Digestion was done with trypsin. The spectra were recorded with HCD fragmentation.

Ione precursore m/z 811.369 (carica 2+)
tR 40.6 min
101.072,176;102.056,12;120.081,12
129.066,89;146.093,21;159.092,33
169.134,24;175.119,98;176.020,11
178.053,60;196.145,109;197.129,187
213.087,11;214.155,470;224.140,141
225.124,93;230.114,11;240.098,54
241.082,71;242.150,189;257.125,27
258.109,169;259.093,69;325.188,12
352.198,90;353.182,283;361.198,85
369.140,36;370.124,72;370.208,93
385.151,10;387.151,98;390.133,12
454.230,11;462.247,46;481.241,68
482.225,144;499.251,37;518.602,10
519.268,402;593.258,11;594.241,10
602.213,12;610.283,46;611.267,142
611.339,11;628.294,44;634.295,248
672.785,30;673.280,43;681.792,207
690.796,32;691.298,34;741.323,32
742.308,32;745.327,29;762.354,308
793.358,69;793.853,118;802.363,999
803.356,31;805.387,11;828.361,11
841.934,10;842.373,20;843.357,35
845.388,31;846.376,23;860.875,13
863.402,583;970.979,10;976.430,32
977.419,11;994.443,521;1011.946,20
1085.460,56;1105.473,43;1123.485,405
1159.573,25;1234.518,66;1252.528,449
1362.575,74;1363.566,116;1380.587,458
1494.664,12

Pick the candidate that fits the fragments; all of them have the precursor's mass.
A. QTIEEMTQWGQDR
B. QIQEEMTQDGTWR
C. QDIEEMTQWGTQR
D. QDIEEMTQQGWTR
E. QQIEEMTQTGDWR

Select B (QIQEEMTQDGTWR). Matched b and y ions stand at 2 for A, 16 for B, 1 for C, 3 for D and 12 for E.

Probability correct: 99%
Fragment ions: 101.072 (a1), 102.056 (imm. E), 159.092 (imm. W), 175.119 (y1), 214.155 (a2), 224.140 (b2-H2O), 225.124 (b2-NH3), 230.114 (int(TQ)), 240.098 (int(QE-H2O)), 241.082 (int(EE-H2O)), 242.150 (b2), 258.109 (int(QE)), 259.093 (int(EE)), 352.198 (b3-H2O), 353.182 (b3-NH3), 361.198 (y2), 369.140 (int(QEE-H2O)), 370.208 (b3), 387.151 (int(QEE)), 390.133 (int(EEM)), 462.247 (y3), 481.241 (b4-H2O), 482.225 (b4-NH3), 499.251 (b4), 519.268 (y4), 610.283 (b5-H2O), 611.267 (b5-NH3), 628.294 (b5), 634.295 (y5), 681.792 (y11-H2O++), 690.796 (y11++), 691.298 (y11++ isotope), 741.323 (b6-H2O), 742.308 (b6-NH3), 745.327 (y6-NH3), 762.354 (y6), 802.363 (precursor-H2O++), 842.373 (b7-H2O), 843.357 (b7-NH3), 845.388 (y7-H2O), 846.376 (y7-NH3), 863.402 (y7), 976.430 (y8-H2O), 977.419 (y8-NH3), 994.443 (y8), 1085.460 (b9-H2O), 1105.473 (y9-H2O), 1123.485 (y9), 1234.518 (y10-H2O), 1252.528 (y10), 1362.575 (y11-H2O), 1363.566 (y11-NH3), 1380.587 (y11)